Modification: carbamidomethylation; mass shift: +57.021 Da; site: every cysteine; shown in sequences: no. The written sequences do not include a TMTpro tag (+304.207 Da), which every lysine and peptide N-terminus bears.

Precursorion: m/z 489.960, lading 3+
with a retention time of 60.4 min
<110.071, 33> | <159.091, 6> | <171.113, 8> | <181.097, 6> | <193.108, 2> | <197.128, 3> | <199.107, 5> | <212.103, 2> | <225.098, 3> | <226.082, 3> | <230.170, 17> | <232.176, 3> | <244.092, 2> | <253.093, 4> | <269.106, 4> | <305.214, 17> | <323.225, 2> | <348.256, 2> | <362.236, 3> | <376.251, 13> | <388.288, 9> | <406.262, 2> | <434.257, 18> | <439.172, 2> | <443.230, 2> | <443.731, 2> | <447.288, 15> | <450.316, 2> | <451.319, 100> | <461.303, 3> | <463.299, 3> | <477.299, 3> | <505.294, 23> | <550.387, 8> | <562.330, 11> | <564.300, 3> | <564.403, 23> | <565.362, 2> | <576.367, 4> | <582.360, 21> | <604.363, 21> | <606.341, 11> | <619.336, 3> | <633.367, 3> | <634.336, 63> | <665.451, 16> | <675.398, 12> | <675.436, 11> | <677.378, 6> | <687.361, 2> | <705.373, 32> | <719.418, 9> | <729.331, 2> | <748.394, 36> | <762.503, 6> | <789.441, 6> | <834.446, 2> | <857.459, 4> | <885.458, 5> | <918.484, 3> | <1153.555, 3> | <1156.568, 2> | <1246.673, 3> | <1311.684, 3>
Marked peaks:
451.32: y1 +K
550.39: y2 +V
362.24: b1 +G
604.36: b3 +EL
675.40: b4 +A
789.44: b5 +N
918.48: b6 +E
576.37: a3
305.21: tag ion
Candidate: GELANEVK - 95%
Mods: only the fixed ones
Molecular formula: C52[13C]14H112N12[15N]4O20
Calculated monoisotopic mass: 1466.8590 Da
Bond coverage: 6 of 7
Species: Mus musculus
Likely also present: AAWDHMK, 3+, precursor 489.61. Ions: b2 447.29, y2 582.36, b3 633.37, y3 719.42, b4 748.39, y4 834.45, b5 885.46

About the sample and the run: The sample comes from Mus musculus. Experimental condition: material: chondrocytes; extract: total protein (unenriched); fraction: 10. Protease used: trypsin. Instrument of acquisition: Orbitrap Fusion Lumos.